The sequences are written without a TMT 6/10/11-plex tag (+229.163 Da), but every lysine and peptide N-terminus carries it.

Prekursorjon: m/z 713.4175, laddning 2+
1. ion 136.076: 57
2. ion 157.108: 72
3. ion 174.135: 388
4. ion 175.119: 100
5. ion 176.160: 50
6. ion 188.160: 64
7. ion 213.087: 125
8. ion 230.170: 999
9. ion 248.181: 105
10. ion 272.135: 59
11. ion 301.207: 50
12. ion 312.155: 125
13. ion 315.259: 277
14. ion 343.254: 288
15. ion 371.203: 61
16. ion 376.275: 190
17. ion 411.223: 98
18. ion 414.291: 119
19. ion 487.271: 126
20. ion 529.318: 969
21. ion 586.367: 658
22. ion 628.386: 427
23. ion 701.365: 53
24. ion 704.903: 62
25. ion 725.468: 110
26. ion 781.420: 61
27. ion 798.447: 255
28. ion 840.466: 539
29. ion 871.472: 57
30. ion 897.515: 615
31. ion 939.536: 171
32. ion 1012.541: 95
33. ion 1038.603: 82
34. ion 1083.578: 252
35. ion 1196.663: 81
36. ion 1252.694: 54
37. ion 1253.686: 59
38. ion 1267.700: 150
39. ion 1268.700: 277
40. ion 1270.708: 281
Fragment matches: y1 = 175.119, y7 = 725.468, b1 = 301.207, b3 = 487.271, b5 = 701.365, b7 = 871.472, y1-H2O = 157.108, parent-NH3^2+ = 704.903, whole tag = 230.170
Ranked matches:
1) AADVDLGLVAPR: 0.90
Error: +1.0 ppm | Intensity explained: 19% | Backbone bonds with an ion: 5 of 11 | Order not shown by the fragments: A2-D3, V4-D5, L6-G7, L8-P11

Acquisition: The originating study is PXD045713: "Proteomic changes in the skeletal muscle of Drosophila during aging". Organism(s): Drosophila melanogaster. Conditions of this sample: run type: fraction series; strain: w1118; material: thorax (skeletal muscle), male; mixed conditions: age 1 week and 8 weeks; fraction: 14. Peptides were produced with trypsin as the protease. Spectra were recorded on Orbitrap Fusion using HCD fragmentation.